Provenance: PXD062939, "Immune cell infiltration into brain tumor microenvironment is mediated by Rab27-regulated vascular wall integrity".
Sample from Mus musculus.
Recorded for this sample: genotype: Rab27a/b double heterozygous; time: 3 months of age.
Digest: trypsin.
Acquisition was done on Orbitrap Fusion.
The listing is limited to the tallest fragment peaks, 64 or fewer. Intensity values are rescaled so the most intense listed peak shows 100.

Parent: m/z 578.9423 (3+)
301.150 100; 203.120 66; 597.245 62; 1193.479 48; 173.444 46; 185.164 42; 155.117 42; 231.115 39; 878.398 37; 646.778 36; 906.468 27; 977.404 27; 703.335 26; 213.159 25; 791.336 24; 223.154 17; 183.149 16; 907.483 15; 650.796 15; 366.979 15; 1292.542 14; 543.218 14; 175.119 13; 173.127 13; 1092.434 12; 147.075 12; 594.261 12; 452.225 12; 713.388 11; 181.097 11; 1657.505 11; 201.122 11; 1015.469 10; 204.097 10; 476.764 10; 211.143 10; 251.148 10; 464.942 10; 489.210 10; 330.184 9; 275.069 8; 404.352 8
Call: VMVIVTDGESHDNYR, very high
Formula: C73H115N21O26S | Monoisotopic mass: 1733.8043 Da | Precursor error: +0.5 ppm | Bonds covered: 9 of 14 | Protein match: Integrin alpha-1 (Itga1, Q3V3R4) | Taxon: Mus musculus | Observed mass: 1733.805 Da | Stretches of unproven order: V1-M2, G8-E9, S10-D12, N13-Y14
Annotation:
175.119,y1
203.120,a2
231.115,b2
330.184,b3
452.225,y3
489.210,y8++
597.245,y10++
646.778,y11++
791.336,y6
977.404,y8
1092.434,y9
1193.479,y10
1292.542,y11